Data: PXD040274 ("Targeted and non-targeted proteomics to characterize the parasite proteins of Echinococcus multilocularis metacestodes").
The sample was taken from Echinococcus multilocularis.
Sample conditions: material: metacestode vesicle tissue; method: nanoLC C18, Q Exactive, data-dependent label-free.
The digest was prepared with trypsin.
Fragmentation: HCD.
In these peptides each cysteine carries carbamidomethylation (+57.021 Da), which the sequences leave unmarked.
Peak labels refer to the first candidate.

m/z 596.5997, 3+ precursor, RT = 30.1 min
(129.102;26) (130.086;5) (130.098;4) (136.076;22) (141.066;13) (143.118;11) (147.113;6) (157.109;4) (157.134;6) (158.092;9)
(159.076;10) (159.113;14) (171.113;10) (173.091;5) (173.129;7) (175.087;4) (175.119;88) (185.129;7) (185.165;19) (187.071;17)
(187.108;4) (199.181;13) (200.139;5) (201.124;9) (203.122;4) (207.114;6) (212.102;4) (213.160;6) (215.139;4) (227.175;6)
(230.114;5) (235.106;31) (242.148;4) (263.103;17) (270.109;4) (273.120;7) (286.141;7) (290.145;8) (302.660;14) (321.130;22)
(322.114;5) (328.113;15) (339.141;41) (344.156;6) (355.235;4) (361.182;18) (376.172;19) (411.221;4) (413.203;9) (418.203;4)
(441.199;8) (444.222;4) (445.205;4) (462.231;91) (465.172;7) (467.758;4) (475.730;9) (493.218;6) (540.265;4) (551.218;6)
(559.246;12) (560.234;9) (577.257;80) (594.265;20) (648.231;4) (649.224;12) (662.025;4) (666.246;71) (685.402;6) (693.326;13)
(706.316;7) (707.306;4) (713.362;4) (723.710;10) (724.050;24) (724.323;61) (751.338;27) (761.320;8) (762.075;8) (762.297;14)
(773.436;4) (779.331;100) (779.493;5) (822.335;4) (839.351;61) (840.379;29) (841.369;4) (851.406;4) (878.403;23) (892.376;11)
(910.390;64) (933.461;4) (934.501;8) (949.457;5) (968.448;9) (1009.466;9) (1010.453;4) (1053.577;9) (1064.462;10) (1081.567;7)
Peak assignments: y1 (175.119), y2 (290.145), y3 (361.182), y4 (462.231), y5 (577.257), y6 (724.323), y7 (839.351), y8 (910.390), y9 (1009.466), b3 (339.141), b5 (551.218), b6 (666.246), b7 (779.331), b8 (878.403), b10 (1064.462), y1-H2O (157.109), y1-NH3 (158.092), y2-NH3 (273.120), y3-NH3 (344.156), y4-H2O (444.222), y4-NH3 (445.205), y5-H2O (559.246), y5-NH3 (560.234), y6-H2O (706.316), y6-NH3 (707.306), y8-H2O (892.376), b3-H2O (321.130), b3-NH3 (322.114), b6-H2O (648.231), b6-NH3 (649.224), b7-H2O (761.320), b7-NH3 (762.297), a7 (751.338), int VA-CO (143.118), int AD-CO (159.076), int VA (171.113), int TA (173.091), int IV-CO (185.165), int AD (187.071), int IV (213.160), int DF-CO (235.106), int DF (263.103), int VAD (286.141), int PDD (328.113), int PDDI (441.199), int HPDD (465.172), int PDDIV (540.265)
Suggested sequence: SNHPDDIVADFDTADR, probability 0.99
Chemical formula: C74H110N22O30; Precursor error: +0.8 ppm; Taxon: Echinococcus multilocularis; Precursor neutral mass: 1786.777 Da; Order not shown by the fragments: S1-H3, P4-D5